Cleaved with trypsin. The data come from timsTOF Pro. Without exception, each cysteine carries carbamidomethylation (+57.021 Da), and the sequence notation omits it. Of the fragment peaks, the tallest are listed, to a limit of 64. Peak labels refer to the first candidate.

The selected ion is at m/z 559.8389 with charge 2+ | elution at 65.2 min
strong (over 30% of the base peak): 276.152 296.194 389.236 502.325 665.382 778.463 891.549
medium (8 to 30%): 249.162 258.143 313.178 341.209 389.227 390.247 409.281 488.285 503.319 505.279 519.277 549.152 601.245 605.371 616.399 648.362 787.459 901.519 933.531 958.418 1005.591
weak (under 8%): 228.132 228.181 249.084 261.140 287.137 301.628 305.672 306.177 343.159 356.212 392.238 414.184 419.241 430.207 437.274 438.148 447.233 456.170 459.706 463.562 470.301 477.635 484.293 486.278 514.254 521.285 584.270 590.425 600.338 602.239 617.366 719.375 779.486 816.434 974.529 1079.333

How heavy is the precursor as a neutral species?
In daltons, 1117.663, from (m/z − 1.00728) × 2.

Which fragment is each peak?
228.132 -> b2 | 258.143 -> y2-18 | 276.152 -> y2 | 356.212 -> int LLE | 389.236 -> y3 | 437.274 -> b4-17 | 503.319 -> int IIYL | 519.277 -> int YLLE | 600.338 -> b5-17 | 617.366 -> b5 | 665.382 -> y5 | 778.463 -> y6 | 891.549 -> y7 | 1005.591 -> y8

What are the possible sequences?
1) LNIIYLLEK (0.99)

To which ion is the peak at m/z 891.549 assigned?
You are looking at y7 at m/z 891.549, which corresponds to the last 7 residues (IIYLLEK), charge 1+.